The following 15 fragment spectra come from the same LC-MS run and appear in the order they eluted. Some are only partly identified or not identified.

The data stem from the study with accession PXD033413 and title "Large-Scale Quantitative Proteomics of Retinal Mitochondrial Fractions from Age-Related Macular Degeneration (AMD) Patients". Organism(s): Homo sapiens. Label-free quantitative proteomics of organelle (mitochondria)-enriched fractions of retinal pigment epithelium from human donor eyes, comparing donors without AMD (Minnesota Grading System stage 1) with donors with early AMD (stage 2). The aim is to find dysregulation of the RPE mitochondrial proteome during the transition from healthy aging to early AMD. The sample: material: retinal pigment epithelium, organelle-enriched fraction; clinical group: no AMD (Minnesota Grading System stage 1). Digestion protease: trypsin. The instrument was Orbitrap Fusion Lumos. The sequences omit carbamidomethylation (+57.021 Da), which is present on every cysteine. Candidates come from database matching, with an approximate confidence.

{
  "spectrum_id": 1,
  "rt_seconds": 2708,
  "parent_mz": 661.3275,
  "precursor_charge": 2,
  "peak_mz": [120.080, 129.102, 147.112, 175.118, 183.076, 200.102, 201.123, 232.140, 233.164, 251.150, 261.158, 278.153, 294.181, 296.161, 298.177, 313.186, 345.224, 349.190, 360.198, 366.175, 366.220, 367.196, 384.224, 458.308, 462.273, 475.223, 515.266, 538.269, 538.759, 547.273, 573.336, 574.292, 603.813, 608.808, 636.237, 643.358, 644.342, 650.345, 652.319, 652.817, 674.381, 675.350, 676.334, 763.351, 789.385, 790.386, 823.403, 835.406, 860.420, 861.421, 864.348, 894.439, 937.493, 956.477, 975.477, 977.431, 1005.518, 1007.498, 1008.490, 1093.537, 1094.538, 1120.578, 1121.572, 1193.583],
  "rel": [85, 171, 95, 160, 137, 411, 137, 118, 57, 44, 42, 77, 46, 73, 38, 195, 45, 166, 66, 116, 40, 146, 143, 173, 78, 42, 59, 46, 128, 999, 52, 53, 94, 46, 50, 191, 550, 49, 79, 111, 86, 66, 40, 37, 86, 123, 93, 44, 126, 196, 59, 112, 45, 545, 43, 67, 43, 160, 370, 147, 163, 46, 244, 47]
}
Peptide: DLHD(-h2o)ANTDLIGR
Probability: 85%
Other contenders: other (prob. 15%)
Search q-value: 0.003 | Source protein: Monocarboxylate transporter 1 (SLC16A1, P53985) | Residues whose order the peaks leave open: D4-N6
Peak assignments: {"y_10^2+": 547.27, "y_9": 956.48, "y_4": 458.31, "y_10 M+1": 1094.54, "y_1": 175.12, "y_10": 1093.54, "a_2": 201.12, "y_10-17^2+": 538.76, "y_2": 232.14, "b_3": 366.18, "parent-17^2+": 652.82, "y_11^2+": 603.81, "y_6": 674.38, "parent-18^2+": 652.32, "b_9": 977.43, "b_8": 864.35, "y_5": 573.34, "y_10-18^2+": 538.27, "y_3": 345.22}

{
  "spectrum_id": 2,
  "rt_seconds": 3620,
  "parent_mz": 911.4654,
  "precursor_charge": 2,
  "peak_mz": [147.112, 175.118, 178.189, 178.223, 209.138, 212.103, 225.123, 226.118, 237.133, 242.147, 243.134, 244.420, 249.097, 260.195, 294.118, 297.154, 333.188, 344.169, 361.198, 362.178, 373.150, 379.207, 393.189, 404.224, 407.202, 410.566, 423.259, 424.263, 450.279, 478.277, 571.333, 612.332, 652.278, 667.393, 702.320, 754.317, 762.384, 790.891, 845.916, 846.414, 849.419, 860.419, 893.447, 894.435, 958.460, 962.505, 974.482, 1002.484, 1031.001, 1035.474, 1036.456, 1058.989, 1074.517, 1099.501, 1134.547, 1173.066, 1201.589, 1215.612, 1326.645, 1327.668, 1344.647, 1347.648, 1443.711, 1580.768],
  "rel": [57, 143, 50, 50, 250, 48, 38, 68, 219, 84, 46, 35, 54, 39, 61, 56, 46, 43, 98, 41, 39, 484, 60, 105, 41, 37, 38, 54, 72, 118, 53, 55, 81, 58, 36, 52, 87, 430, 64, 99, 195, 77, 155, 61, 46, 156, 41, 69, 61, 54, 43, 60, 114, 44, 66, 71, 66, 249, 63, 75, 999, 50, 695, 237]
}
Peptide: LQHVED(-h2o)GVLSMQVASAR
Probability: 85%
Other contenders: other (prob. 15%)
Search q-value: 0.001 | Source protein: Cytoskeleton-associated protein 4 (CKAP4, Q07065) | Residues whose order the peaks leave open: L1-Q2, D6-V8, M11-V13, S15-A16
Peak assignments: {"y_13": 1344.65, "y_14": 1443.71, "b_3": 379.21, "y_15^2+": 790.89, "int HV-28": 209.14, "y_12": 1215.61, "y_15": 1580.77, "int HV": 237.13, "y_8": 849.42, "y_9": 962.51, "y_1": 175.12, "b_4": 478.28, "y_4": 404.22, "y_16-17^2+": 846.41, "b_3-18": 361.20, "y_7": 762.38, "b_2": 242.15, "b_8": 860.42, "a_4": 450.28, "y_16-18^2+": 845.92, "y_13-18": 1326.65, "y_3": 333.19, "b_3-17": 362.18, "b_2-17": 225.12}

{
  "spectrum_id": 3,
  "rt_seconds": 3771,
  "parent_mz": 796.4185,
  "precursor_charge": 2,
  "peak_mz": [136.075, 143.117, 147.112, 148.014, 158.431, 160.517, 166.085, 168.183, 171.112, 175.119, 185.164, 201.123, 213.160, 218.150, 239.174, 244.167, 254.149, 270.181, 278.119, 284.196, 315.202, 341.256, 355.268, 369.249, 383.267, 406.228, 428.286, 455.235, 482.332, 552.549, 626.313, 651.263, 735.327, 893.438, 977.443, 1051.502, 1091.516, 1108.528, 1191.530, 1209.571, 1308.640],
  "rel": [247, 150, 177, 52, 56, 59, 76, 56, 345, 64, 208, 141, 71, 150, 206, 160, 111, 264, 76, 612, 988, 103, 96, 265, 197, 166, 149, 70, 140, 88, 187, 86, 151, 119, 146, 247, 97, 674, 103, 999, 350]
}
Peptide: VAIVTGGTD(-h2o)GIGYSTAK
Probability: 80%
Other contenders: other (prob. 20%)
Peak assignments: {"y_13": 1209.57, "y_12": 1108.53, "b_3": 284.20, "y_14": 1308.64, "b_2": 171.11, "y_11": 1051.50, "Imm-Y": 136.08, "int IV-28": 185.16, "b_4": 383.27, "y_6": 626.31, "y_1": 147.11, "y_4": 406.23, "a_2": 143.12, "y_2": 218.15, "y_2-17": 201.12, "y_9": 893.44, "a_4": 355.27, "int IV": 213.16}

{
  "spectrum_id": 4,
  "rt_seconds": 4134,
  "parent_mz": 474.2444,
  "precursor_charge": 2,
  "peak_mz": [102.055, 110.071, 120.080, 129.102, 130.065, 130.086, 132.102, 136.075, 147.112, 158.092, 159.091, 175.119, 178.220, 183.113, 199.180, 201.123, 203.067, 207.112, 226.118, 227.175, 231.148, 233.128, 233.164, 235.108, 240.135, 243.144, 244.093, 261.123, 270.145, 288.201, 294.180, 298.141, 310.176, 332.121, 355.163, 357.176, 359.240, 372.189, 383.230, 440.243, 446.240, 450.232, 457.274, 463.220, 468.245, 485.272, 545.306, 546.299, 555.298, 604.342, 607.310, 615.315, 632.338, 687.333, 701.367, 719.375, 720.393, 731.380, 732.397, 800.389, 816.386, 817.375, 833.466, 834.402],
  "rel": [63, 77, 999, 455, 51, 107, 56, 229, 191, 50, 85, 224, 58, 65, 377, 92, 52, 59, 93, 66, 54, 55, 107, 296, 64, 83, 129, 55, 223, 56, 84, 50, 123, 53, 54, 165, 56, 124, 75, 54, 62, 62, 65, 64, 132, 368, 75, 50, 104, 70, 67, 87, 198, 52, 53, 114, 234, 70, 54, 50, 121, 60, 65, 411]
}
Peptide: KNELFSN(-nh3)L
Probability: 90%
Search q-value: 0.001 | Source protein: Na(+)/H(+) exchange regulatory cofactor NHE-RF1 (NHERF1, O14745) | Residues whose order the peaks leave open: K1-N2
Peak assignments: {"Imm-F": 120.08, "b_4": 485.27, "b_5": 632.34, "int NEL": 357.18, "b_4-17": 468.25, "b_3": 372.19, "b_7": 816.39, "b_6": 719.38, "b_2-17": 226.12, "b_5-17": 615.32, "b_2": 243.14, "a_5": 604.34, "a_4": 457.27, "y_4": 463.22, "Imm-E": 102.06, "y_1": 132.10, "b_3-17": 355.16, "int FSN(-nh3)": 332.12, "b_6-18": 701.37, "y_6-18": 687.33, "y_3-18": 298.14}

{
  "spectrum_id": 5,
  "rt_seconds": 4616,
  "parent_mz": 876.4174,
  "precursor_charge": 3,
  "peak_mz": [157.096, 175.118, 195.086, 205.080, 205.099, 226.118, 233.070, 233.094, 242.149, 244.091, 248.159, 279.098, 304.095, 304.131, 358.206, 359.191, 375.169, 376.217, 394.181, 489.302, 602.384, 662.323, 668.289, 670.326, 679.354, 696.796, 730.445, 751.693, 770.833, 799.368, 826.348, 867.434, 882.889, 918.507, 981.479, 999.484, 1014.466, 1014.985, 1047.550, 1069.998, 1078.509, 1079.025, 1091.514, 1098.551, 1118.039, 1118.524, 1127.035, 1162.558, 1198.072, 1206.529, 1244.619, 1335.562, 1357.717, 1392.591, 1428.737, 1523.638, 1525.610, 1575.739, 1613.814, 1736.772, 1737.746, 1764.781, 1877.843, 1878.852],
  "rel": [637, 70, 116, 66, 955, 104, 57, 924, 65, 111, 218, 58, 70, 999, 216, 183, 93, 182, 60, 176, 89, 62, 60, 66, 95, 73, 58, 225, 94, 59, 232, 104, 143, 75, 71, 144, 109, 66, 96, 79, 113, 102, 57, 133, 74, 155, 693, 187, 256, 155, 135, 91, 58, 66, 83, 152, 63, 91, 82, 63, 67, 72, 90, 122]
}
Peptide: TMAAPQDSLRPGEED(-h2o)EGMQLLQTK
Probability: 40%
Other contenders: TMAAPQD(-h2o)SLRPGEEDEGMQLLQTK (prob. 30%); TMAAPQDS(-h2o)LRPGEEDEGMQLLQTK (prob. 10%); other (prob. 20%)
The site of the modification is ambiguous.
Peak assignments (top candidate): {"b_3": 304.13, "a_2": 205.10, "b_2": 233.09, "y_20^2+": 1127.04, "y_22^2+": 1198.07, "y_2": 248.16, "y_3-18": 358.21, "y_21^2+": 1162.56, "y_3-17": 359.19, "y_3": 376.22, "y_4": 489.30, "y_20-17^2+": 1118.52, "y_19^2+": 1078.51, "int QD": 244.09, "int PQ": 226.12, "y_9": 1047.55, "b_4": 375.17, "y_5": 602.38, "y_8": 918.51, "y_20-18^2+": 1118.04, "int QL": 242.15, "y_6": 730.45}

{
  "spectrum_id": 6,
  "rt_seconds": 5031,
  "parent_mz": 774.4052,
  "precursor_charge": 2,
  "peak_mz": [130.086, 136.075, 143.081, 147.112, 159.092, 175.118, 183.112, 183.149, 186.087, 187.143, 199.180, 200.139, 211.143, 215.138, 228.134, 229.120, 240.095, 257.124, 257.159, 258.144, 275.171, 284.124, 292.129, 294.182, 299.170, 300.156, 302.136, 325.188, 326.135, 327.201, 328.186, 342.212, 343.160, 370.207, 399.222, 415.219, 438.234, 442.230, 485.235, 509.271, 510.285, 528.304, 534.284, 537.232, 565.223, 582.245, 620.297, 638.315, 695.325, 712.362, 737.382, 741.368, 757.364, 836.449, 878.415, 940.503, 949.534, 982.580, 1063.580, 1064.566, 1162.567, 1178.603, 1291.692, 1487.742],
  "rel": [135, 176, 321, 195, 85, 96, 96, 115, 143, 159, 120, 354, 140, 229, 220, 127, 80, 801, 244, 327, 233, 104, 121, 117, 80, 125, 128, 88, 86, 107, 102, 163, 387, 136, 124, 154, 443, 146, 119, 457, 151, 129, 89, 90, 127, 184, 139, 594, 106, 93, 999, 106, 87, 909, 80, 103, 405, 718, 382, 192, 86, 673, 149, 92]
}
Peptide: AANLN(deam)NLVVEAYQK
Probability: 95%
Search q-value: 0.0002 | Source protein: Integrin beta-8 (ITGB8, P26012) | Residues whose order the peaks leave open: none
Peak assignments: {"y_6": 737.38, "y_7": 836.45, "b_3": 257.12, "y_10": 1178.60, "y_5": 638.32, "y_4": 509.27, "y_3": 438.23, "y_8": 949.53, "int NLN(deam)": 343.16, "y_9": 1063.58, "int NL-28": 200.14, "y_2-17": 258.14, "b_2": 143.08, "y_2-18": 257.16, "y_2": 275.17, "int NL": 228.13, "y_1": 147.11, "b_6-17": 582.25, "Imm-Y": 136.08, "a_4": 342.21, "y_11": 1291.69, "int N(deam)NLV": 442.23, "int AN": 186.09, "y_5-18": 620.30, "b_4": 370.21, "y_1-17": 130.09, "int LN(deam)": 229.12, "int VEA": 300.16, "int VVEA": 399.22, "int YQ": 292.13, "b_5": 485.24, "int NLV": 327.20, "int VVE": 328.19, "b_7": 712.36, "b_3-17": 240.10, "int ANL": 299.17}

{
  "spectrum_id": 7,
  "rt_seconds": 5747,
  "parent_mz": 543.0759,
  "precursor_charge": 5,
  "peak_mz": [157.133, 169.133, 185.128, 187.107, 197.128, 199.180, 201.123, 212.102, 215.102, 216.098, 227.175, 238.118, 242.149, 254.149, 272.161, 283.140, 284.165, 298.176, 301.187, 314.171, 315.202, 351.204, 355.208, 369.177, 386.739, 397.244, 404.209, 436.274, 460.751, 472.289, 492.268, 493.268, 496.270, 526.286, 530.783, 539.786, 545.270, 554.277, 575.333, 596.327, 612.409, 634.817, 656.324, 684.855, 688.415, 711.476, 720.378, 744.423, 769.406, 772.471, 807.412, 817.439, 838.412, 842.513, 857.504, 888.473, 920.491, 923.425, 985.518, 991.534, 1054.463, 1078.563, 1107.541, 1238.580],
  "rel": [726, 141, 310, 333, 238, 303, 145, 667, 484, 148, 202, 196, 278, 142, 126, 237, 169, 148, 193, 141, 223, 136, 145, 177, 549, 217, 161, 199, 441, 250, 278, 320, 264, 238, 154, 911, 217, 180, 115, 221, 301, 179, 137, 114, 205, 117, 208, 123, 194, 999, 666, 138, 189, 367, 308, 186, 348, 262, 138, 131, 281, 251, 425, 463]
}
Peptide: ALTNAVAHVDDMPNALSALSDLHAHK
Probability: 90%
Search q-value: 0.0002 | Source protein: Hemoglobin subunit alpha (HBA1, P69905) | Residues whose order the peaks leave open: A1-L2, T3-D11, P13-A15, D21-L22, A24-K26
Peak assignments: {"y_10^2+": 539.79, "a_2": 157.13, "y_7": 807.41, "b_12": 1238.58, "y_8^2+": 460.75, "b_11": 1107.54, "y_8": 920.49, "b_2": 185.13, "y_4": 492.27, "int AVA": 242.15, "y_9^2+": 496.27, "y_10": 1078.56, "int PNA": 283.14, "y_11^2+": 596.33, "b_11-18^2+": 545.27, "y_6": 720.38, "b_11^2+": 554.28, "y_7^2+": 404.21, "y_10-18^2+": 530.78, "y_3": 355.21, "int ALS-18": 254.15, "y_9": 991.53, "int ALS": 272.16}

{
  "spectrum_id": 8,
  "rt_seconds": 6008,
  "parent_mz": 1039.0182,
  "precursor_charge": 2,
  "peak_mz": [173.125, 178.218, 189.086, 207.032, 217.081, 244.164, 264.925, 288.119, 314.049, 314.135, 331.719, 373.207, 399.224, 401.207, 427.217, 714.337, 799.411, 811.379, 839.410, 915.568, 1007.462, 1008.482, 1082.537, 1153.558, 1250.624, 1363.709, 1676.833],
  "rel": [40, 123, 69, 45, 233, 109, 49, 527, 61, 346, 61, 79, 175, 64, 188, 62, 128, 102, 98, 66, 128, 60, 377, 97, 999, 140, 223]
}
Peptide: SEALPTDLPAPS(fo)APDLTEPK
Probability: 40%
Other contenders: other (prob. 60%)
Peak assignments: {"y_12": 1250.62, "b_3": 288.12, "y_10": 1082.54, "int PTD": 314.14, "b_2": 217.08, "y_16": 1676.83, "int LPTD": 427.22, "y_13": 1363.71, "y_7": 799.41, "y_2": 244.16, "y_11": 1153.56, "y_3": 373.21, "a_2": 189.09, "b_4": 401.21, "b_7": 714.34}

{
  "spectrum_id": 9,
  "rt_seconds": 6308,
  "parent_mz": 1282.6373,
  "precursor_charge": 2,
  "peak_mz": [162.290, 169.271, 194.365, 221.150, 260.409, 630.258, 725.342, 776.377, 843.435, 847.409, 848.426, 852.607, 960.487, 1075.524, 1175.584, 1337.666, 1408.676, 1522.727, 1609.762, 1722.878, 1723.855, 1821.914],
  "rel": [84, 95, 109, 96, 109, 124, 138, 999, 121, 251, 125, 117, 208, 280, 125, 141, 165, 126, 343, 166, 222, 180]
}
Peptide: VQETGDIVISNAYVDLAPTS(fo)GTSAK
Probability: 15%
Other contenders: VQETGDIVISNAYVDLAPTSGTS(fo)AK (prob. 15%); VQETGDIVISNAYVDLAPT(fo)SGTSAK (prob. 5%); VQETGDIVISNAYVDLAPTSGT(fo)SAK (prob. 5%); other (prob. 60%)
The site of the modification is ambiguous.
Peak assignments (top candidate): {"y_8": 776.38, "y_16": 1609.76, "y_11": 1075.52, "y_9": 847.41, "y_10": 960.49, "y_18": 1821.91, "y_17": 1722.88, "y_14": 1408.68, "y_13": 1337.67, "b_7-18": 725.34, "y_15": 1522.73, "b_6": 630.26}

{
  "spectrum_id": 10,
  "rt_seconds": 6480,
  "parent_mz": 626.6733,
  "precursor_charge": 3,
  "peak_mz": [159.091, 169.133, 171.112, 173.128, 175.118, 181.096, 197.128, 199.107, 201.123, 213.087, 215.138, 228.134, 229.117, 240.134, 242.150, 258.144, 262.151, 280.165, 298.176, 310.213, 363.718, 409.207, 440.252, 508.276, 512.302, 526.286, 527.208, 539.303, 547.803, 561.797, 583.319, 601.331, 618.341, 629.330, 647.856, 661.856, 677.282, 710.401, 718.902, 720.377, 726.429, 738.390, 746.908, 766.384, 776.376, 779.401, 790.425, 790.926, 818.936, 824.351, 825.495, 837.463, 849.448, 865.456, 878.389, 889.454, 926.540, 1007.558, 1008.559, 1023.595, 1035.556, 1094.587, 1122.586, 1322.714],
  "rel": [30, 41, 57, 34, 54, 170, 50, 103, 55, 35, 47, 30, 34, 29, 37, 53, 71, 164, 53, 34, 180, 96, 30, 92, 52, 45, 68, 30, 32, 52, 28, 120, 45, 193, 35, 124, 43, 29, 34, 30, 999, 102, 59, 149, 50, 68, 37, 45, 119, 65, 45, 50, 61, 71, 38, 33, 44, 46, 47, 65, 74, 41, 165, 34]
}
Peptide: AGLGSGLSLS(fo)GLVHPELSR
Probability: 75%
Other contenders: other (prob. 25%)
Peak assignments: {"y_10": 1122.59, "y_12^2+": 661.86, "y_5": 601.33, "y_16^2+": 818.94, "y_6": 738.39, "y_2": 262.15, "y_14^2+": 746.91, "y_1": 175.12, "int LGS": 258.14, "y_10^2+": 561.80, "y_7": 837.46, "y_9 M+1": 1008.56, "y_9": 1007.56, "y_15^2+ M+1": 790.93, "y_11^2+": 618.34, "b_3": 242.15, "y_15^2+": 790.43, "y_12": 1322.71, "y_6-18": 720.38, "int GLG": 228.13, "int LGS-18": 240.13, "y_5-18": 583.32}

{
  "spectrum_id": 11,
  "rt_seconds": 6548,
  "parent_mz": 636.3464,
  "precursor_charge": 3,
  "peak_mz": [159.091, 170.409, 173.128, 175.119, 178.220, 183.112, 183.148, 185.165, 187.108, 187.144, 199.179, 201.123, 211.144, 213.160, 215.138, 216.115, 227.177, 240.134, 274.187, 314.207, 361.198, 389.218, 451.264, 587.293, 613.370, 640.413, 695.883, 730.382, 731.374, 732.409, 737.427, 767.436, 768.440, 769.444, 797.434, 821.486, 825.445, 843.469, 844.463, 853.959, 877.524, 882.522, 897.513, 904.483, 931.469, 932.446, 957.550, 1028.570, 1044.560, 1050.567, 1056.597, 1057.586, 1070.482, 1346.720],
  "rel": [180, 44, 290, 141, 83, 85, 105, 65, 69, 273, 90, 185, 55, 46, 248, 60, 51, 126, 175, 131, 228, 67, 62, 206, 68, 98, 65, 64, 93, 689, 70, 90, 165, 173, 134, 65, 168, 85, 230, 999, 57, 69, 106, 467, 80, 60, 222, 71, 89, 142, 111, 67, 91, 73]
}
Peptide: VTGWGSLRPGVPLPEWR
Probability: 99%
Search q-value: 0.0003 | Source protein: Serine protease 33 (PRSS33, Q8NF86) | Residues whose order the peaks leave open: G5-R8, P9-V11, P12-L13, P14-E15
Peak assignments: {"y_15^2+": 853.96, "y_13^2+": 732.41, "y_16^2+": 904.48, "a_2": 173.13, "y_2": 361.20, "y_4": 587.29, "b_2": 201.12, "Imm-W": 159.09, "y_14^2+": 825.45, "y_9": 1050.57, "y_1": 175.12, "y_6": 797.43, "b_3-18": 240.13, "int PL-28": 183.15, "b_2-18": 183.11, "int PL": 211.14}

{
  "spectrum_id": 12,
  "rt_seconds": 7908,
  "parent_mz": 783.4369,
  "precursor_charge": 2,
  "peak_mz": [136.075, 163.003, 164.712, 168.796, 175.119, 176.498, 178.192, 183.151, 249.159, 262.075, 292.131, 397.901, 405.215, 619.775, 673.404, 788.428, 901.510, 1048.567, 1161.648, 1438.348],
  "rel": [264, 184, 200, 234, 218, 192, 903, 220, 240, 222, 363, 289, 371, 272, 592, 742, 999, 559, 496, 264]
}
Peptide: IYQLFLN(deam)GNLLTR
Probability: 99%
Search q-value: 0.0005 | Source protein: SLIT and NTRK-like protein 2 (SLITRK2, Q9H156) | Residues whose order the peaks leave open: I1-Q3, G8-T12
Peak assignments: {"y_8": 901.51, "y_7": 788.43, "y_6": 673.40, "y_9": 1048.57, "y_10": 1161.65, "b_3": 405.22, "int YQ": 292.13, "Imm-Y": 136.08, "a_2": 249.16, "y_1": 175.12}

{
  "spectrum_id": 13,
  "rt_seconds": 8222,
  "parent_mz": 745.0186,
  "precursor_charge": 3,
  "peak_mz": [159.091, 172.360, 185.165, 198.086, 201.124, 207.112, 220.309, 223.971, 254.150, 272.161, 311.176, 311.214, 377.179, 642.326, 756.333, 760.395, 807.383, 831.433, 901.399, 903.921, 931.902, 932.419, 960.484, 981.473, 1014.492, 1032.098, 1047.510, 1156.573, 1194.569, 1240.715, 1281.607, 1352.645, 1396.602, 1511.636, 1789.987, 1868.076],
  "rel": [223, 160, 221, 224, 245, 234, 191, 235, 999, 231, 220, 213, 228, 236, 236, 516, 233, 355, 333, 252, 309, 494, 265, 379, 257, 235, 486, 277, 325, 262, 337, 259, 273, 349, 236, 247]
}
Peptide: ASIVGFFDDSFSEAHSEFLK
Probability: 90%
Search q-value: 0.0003 | Source protein: Protein disulfide-isomerase A3 (PDIA3, P30101) | Residues whose order the peaks leave open: A1-I3, G5-F7, H15-K20
Peak assignments: {"b_3-18": 254.15, "y_6": 760.40, "y_9": 1047.51, "y_7": 831.43, "y_13": 1511.64, "y_11": 1281.61, "y_10": 1194.57, "y_16^2+": 931.90, "y_8": 960.48, "int SI": 201.12, "y_13^2+": 756.33, "b_3": 272.16}

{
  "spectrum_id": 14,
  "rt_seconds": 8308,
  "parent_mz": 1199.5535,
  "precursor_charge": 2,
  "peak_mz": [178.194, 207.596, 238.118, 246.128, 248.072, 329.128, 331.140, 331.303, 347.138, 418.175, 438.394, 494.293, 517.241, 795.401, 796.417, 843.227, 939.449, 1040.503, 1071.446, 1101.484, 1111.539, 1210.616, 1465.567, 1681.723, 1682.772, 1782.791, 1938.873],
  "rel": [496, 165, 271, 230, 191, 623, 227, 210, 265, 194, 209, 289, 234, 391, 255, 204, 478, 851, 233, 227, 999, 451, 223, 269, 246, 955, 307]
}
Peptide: VSCLGVTD(-h2o)DGMAVATGSWDSFLK
Probability: 40%
Other contenders: VSCLGVTDD(-h2o)GMAVATGSWDSFLK (prob. 40%); VSCLGVT(-h2o)DDGMAVATGSWDSFLK (prob. 5%); other (prob. 15%)
The site of the modification is ambiguous.
Peak assignments (top candidate): {"y_10": 1111.54, "y_17": 1782.79, "y_9": 1040.50, "b_3-18": 329.13, "y_8": 939.45, "y_11": 1210.62, "y_6": 795.40, "y_19": 1938.87, "y_4": 494.29, "y_16": 1681.72, "b_3": 347.14, "b_5": 517.24, "int CLG": 331.14, "int SCLG": 418.18}

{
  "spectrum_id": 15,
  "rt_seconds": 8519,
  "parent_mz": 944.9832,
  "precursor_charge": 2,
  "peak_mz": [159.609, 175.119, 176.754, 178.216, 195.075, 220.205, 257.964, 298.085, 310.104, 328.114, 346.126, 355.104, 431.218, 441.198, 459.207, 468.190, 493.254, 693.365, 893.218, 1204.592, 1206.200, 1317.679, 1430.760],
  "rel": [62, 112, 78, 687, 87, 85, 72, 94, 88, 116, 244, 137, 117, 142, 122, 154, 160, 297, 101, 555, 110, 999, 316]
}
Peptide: ETDLLLD(-h2o)DSLVSIFGNR
Probability: 15%
Other contenders: ETDLLLDD(-h2o)SLVSIFGNR (prob. 15%); ETDLLLDDS(-h2o)LVSIFGNR (prob. 5%); other (prob. 65%)
The site of the modification is ambiguous.
Peak assignments (top candidate): {"y_12": 1317.68, "y_11": 1204.59, "y_13": 1430.76, "y_6": 693.37, "b_3": 346.13, "y_4": 493.25, "b_4-18": 441.20, "b_4": 459.21, "b_3-18": 328.11, "y_1": 175.12}